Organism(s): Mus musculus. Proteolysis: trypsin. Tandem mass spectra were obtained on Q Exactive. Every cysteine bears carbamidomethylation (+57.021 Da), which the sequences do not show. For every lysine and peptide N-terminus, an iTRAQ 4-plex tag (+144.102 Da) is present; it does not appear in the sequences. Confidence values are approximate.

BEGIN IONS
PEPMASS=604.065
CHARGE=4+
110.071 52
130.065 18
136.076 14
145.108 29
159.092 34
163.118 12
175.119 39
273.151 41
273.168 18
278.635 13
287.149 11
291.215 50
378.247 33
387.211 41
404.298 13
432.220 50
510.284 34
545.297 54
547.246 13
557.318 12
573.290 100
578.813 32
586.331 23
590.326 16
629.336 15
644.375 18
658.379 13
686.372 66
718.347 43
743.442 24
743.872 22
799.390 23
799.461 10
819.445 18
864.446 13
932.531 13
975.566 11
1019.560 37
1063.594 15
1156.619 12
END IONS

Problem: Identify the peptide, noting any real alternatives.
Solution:
* QNWLLQDNTHSIKDQER: 0.99

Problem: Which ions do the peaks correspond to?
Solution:
175.119 → y1
432.220 → y3
547.246 → y4
819.445 → y5
932.531 → y6
1019.560 → y7
510.284 → y7++
1156.619 → y8
578.813 → y8++
629.336 → y9++
743.872 → y11++
864.446 → y13++
273.168 → b1
387.211 → b2
573.290 → b3
686.372 → b4
799.461 → b5
799.390 → y12-NH3++
545.297 → a3
658.379 → a4
110.071 → Imm-H
159.092 → Imm-W
145.108 → whole tag

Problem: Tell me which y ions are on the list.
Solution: y1, y3, y4, y5, y6, y7, y8, y9, y11 and y13.

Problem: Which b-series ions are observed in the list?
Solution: b1, b2, b3, b4 and b5.